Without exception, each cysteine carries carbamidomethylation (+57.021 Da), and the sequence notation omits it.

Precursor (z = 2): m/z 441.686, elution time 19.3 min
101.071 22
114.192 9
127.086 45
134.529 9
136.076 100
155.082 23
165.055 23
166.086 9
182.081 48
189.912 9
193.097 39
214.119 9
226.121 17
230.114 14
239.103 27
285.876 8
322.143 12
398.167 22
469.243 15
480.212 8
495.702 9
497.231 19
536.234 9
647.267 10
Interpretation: GPQDVM(+15.99)GY (confidence 0.99)
Modified residues: oxidation on M6
Formula: C37H55N9O14S
Theoretical neutral mass: 881.3589 Da
Bond coverage: 5 of 7
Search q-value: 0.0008
Precursor neutral mass: 881.357 Da
Termini: one end was not made by the enzyme
Order taken from the database: G1-P2, Q3-D4
Explained peaks:
101.071  imm Q
127.086  a2
136.076  imm Y
155.082  b2
182.081  y1
239.103  y2
398.167  b4
469.243  a5
480.212  b5-NH3
497.231  b5
536.234  y5-CH4SO

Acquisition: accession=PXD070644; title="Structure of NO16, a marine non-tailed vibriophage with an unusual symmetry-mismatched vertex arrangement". Species listed for the study: Vibrio anguillarum and Elsinorevirus NO16. Enzyme: trypsin. How were the spectra acquired? On Orbitrap Exploris 240, using HCD.